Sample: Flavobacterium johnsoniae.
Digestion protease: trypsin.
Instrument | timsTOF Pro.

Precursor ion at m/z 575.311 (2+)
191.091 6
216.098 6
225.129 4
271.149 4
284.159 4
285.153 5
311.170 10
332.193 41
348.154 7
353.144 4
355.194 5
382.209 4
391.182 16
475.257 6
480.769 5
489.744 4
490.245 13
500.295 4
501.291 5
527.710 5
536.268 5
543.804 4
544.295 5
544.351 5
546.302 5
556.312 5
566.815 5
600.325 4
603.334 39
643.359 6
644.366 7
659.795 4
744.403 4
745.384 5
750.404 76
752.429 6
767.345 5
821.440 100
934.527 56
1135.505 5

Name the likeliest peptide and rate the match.
NTIAFLVDEK (very strong, 99%)

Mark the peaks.
ion	m/z
b2	216.10
b3-18	311.17
b4-18	382.21
y3	391.18
internal-FLVD	475.26
y5	603.33
y6	750.40
y7	821.44
y8	934.53

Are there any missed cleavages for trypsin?
The peptide contains none.

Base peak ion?
Peak at m/z 821.440, assigned y7: the last 7 residues (AFLVDEK), charge 1+.